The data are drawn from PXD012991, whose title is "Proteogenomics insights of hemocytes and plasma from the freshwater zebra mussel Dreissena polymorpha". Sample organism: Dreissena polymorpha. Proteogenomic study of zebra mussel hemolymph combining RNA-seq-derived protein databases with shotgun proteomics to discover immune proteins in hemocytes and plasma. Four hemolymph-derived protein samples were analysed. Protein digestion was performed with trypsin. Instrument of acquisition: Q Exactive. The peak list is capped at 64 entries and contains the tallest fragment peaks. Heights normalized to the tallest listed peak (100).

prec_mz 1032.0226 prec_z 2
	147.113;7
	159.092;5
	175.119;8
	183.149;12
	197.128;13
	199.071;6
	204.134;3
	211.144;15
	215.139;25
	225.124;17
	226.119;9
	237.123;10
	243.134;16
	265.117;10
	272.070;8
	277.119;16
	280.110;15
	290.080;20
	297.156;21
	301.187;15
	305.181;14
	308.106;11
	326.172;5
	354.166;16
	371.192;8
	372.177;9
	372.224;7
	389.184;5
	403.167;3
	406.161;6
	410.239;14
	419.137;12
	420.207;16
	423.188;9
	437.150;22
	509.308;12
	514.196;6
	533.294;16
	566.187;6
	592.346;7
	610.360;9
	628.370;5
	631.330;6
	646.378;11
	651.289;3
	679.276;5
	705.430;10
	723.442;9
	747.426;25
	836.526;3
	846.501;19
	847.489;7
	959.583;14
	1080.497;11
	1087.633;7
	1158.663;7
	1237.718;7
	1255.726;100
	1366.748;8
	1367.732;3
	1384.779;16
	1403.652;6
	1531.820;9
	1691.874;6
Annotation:
| m/z | ion |
|---|---|
| 147.113 | y1 |
| 305.181 | y3 |
| 420.207 | y4 |
| 533.294 | y5 |
| 646.378 | y6 |
| 747.426 | y7 |
| 846.501 | y8 |
| 959.583 | y9 |
| 1087.633 | y10 |
| 1158.663 | y11 |
| 1255.726 | y12 |
| 628.370 | y12(2+) |
| 1384.779 | y13 |
| 1531.820 | y14 |
| 1691.874 | y15 |
| 243.134 | b2 |
| 372.177 | b3 |
| 679.276 | b5 |
| 1237.718 | y12-H2O |
| 1366.748 | y13-H2O |
| 1367.732 | y13-NH3 |
| 225.124 | b2-H2O |
| 354.166 | b3-H2O |
| 514.196 | b4-H2O |
| 215.139 | a2 |
| 272.070 | int EC[+57.0215]-H2O |
| 277.119 | int FE |
| 280.110 | int C[+57.0215]F-CO |
| 290.080 | int EC[+57.0215] |
| 297.156 | int PAQ |
| 308.106 | int C[+57.0215]F |
| 403.167 | int LEC[+57.0215] |
| 410.239 | int PAQI |
| 419.137 | int EC[+57.0215]F-H2O |
| 437.150 | int EC[+57.0215]F |
| 509.308 | int PAQIV |
| 610.360 | int PAQIVT |
Sequences that fit: {"ELEC[+57.0215]FEPAQIVTLIDGTK": "secure, 99%"}
Modifications: carbamidomethylation on C4
Formula: C91H147N21O31S
Mass error: +0.7 ppm
Source protein: GTPase-activating Rap/Ran-GAP domain-like protein 3 (DPMN_137012, A0A9D4JEC3)
Species: Dreissena polymorpha